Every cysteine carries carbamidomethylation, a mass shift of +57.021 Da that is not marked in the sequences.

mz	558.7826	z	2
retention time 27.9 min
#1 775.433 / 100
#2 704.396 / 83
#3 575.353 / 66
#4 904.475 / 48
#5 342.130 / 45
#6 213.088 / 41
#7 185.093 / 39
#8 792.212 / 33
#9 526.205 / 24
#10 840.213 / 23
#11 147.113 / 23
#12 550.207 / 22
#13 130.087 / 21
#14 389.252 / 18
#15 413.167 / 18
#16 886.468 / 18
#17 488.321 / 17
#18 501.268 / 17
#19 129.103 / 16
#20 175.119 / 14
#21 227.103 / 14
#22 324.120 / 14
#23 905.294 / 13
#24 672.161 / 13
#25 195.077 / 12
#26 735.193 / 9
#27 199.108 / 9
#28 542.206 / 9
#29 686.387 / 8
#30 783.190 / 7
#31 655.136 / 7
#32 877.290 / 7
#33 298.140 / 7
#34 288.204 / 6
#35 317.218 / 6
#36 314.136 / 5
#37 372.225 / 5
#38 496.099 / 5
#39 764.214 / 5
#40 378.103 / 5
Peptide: DPEAESVTLR
Confidence: 99%
Alternatives: none in contention
Molecular formula: C46H77N13O19; Mass error: +4.3 ppm; Matched intensity: 72%; Backbone bonds with an ion: 9 of 9; Source protein: Fermitin family homolog 3 (FERMT3, Q86UX7); Residues: 26-35; Species: Homo sapiens; Residues whose order the peaks leave open: none
Peak labels: 775.433 y7, 704.396 y6, 575.353 y5, 904.475 y8, 342.130 b3, 213.088 b2, 185.093 a2, 389.252 y3, 413.167 b4, 886.468 y8-H2O, 488.321 y4, 501.268 y9 2+, 175.119 y1, 227.103 int(PE), 324.120 b3-H2O, 195.077 b2-H2O, 199.108 int(PE-CO), 542.206 b5, 686.387 y6-H2O, 298.140 int(PEA), 288.204 y2, 314.136 a3, 372.225 y3-NH3

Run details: Taxon: Homo sapiens. The data were collected using HCD fragmentation.